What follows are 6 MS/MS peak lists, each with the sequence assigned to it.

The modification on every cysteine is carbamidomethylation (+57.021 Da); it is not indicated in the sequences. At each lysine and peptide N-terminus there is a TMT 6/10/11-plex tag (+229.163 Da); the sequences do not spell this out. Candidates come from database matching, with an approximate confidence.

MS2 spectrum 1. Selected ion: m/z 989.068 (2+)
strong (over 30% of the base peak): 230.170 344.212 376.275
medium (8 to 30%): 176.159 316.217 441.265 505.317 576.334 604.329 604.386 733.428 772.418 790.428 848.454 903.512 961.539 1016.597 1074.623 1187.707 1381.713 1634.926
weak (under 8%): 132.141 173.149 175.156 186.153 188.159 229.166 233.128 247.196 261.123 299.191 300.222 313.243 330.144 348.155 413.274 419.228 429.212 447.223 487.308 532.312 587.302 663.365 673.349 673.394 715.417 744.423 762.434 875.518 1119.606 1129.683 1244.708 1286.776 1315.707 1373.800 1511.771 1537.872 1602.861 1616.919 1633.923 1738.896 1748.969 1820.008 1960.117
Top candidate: NPYSVILLDEVEK, probability 99%
Matched intensity: 81% | Bonds covered: 12 of 12
Fragment matches: y1 376.28, y2 505.32, y3 604.39, y4 733.43, y5 848.45, y6 961.54, y7 1074.62, y8 1187.71, y9 1286.78, y10 1373.80, y12 1633.92, b1 344.21, b2 441.27, b3 604.33, b5 790.43, b6 903.51, b7 1016.60, b8 1129.68, b9 1244.71, y2-H2O 487.31, y4-H2O 715.42, b3-NH3 587.30, b4-H2O 673.35, b5-H2O 772.42, a1 316.22, a2 413.27, a3 576.33, a5 762.43, a6 875.52, int PY-CO 233.13, int PY 261.12, int PYS-H2O 330.14, int PYS 348.16, int PYSV 447.22, int PYSVIL 673.39, whole tag 230.17

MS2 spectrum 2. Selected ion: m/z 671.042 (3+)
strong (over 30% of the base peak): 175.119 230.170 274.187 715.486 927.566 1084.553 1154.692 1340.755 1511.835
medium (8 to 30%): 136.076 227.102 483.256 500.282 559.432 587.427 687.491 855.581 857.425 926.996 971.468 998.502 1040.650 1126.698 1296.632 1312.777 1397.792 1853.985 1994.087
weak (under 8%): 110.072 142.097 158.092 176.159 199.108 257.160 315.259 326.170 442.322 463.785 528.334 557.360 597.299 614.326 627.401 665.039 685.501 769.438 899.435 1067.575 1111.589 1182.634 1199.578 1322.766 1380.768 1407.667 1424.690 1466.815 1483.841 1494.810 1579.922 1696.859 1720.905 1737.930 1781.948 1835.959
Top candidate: KQPDLNWGNPEVR, probability 99%
Matched intensity: 71% | Bonds covered: 10 of 12
Fragment matches: y1 175.12, y2 274.19, y4 500.28, y5 614.33, y7 857.43, y8 971.47, y9 1084.55, y10 1199.58, y11 1296.63, y12 1424.69, b1 587.43, b2 715.49, b4 927.57, b5 1040.65, b6 1154.69, b8 1397.79, b9 1511.84, b11 1737.93, y1-NH3 158.09, y2-NH3 257.16, y4-NH3 483.26, y5-NH3 597.30, y12-NH3 1407.67, b7-H2O 1322.77, b8-NH3 1380.77, b9-NH3 1494.81, b11-NH3 1720.91, a1 559.43, a2 687.49, a6 1126.70, a9 1483.84, prec-H2O+++ 665.04, int PE-CO 199.11, int PE 227.10, int PDL 326.17, whole tag 230.17

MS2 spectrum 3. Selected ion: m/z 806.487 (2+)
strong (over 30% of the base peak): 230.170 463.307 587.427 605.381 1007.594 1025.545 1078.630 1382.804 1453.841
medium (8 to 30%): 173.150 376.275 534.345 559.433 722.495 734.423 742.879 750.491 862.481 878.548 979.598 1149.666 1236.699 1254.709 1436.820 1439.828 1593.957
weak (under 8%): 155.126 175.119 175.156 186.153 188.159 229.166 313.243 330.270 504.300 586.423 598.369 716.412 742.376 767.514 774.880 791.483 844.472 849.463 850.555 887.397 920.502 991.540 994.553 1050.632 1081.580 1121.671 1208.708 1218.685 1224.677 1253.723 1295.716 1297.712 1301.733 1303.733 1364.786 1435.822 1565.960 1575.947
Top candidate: KYQEAASK, probability 99%
Matched intensity: 64% | Bonds covered: 7 of 7
Fragment matches: y1 376.28, y2 463.31, y3 534.35, y4 605.38, y5 734.42, y6 862.48, y7 1025.55, b1 587.43, b2 750.49, b3 878.55, b4 1007.59, b4++ 504.30, b5 1078.63, b6 1149.67, b7 1236.70, y5-H2O 716.41, y6-H2O 844.47, b7-H2O 1218.69, a1 559.43, a2 722.50, a3 850.56, a4 979.60, a5 1050.63, a6 1121.67, a7 1208.71, whole tag 230.17

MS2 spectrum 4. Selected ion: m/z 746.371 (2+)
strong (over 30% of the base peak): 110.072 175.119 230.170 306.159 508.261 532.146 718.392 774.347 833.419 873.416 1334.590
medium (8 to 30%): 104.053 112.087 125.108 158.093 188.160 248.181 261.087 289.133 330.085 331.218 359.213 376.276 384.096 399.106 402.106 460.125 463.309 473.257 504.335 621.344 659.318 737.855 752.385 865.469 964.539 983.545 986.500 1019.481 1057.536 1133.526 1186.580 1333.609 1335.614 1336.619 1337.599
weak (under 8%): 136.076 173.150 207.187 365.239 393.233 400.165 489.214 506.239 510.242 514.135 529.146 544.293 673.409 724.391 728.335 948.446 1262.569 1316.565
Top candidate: ENADDVIAEMR, probability 99%
Matched intensity: 57% | Bonds covered: 10 of 10
Fragment matches: y1 175.12, y2 306.16, y4 506.24, y6 718.39, y7 833.42, y8 948.45, y9 1019.48, y9++ 510.24, y10 1133.53, b1 359.21, b2 473.26, b3 544.29, b4 659.32, b5 774.35, b6 873.42, b7 986.50, b8 1057.54, b9 1186.58, y1-NH3 158.09, y2-NH3 289.13, y4-NH3 489.21, a1 331.22, prec-NH3++ 737.86, imm. M 104.05, imm. R-NH3 112.09, whole tag 230.17

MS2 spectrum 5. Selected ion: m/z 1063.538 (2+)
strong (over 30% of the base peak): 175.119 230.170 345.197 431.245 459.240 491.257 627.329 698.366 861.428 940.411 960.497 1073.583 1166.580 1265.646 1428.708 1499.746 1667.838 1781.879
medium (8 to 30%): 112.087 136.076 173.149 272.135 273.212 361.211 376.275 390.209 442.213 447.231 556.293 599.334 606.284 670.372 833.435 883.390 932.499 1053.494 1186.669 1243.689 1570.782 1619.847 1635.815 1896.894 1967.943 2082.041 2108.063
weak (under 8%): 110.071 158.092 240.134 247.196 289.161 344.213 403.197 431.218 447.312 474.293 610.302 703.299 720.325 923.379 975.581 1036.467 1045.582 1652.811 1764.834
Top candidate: DNPAAYVLLGYNDTTNR, probability 99%
Matched intensity: 87% | Bonds covered: 16 of 16
Fragment matches: y1 175.12, y2 289.16, y3 390.21, y4 491.26, y5 606.28, y6 720.33, y7 883.39, y8 940.41, y9 1053.49, y10 1166.58, y11 1265.65, y12 1428.71, y13 1499.75, y14 1570.78, y15 1667.84, y16 1781.88, b1 345.20, b2 459.24, b3 556.29, b4 627.33, b5 698.37, b6 861.43, b7 960.50, b8 1073.58, b9 1186.67, b10 1243.69, b13 1635.82, y1-NH3 158.09, y2-NH3 272.14, y6-NH3 703.30, y8-NH3 923.38, y9-NH3 1036.47, b2-NH3 442.21, b4-NH3 610.30, a2 431.25, a4 599.33, a5 670.37, a6 833.44, a7 932.50, a8 1045.58, int PAA 240.13, int PAAY 403.20, imm. R-NH3 112.09, imm. Y 136.08, whole tag 230.17

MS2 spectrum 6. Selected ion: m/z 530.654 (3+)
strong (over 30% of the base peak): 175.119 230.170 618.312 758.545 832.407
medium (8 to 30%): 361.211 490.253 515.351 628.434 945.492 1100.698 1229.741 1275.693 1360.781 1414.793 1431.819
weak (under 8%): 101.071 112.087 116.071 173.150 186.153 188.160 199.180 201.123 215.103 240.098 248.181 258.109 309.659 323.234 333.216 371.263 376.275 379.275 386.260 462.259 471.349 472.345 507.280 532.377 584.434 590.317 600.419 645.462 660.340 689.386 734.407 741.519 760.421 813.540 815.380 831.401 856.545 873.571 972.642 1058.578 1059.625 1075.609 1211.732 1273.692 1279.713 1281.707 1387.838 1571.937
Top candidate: MEQVDLIKR, probability 99%
Matched intensity: 75% | Bonds covered: 8 of 8
Fragment matches: y1 175.12, y2 532.38, y3 645.46, y3++ 323.23, y4 758.55, y5 873.57, y6 972.64, y7 1100.70, y8 1229.74, b1 361.21, b2 490.25, b3 618.31, b5 832.41, b6 945.49, b7 1058.58, y2-NH3 515.35, y3-NH3 628.43, y4-NH3 741.52, y4-NH3++ 371.26, y5-NH3 856.55, y8-H2O 1211.73, b5-NH3 815.38, a1 333.22, a2 462.26, a3 590.32, int VD 215.10, int EQ-H2O 240.10, int EQ 258.11, int IK 471.35, int LIK 584.43, imm. Q 101.07, imm. R-NH3 112.09, whole tag 230.17

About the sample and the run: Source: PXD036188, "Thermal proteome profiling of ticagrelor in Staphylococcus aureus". Sample: Staphylococcus aureus. The protease here was trypsin. Data were collected on Q Exactive.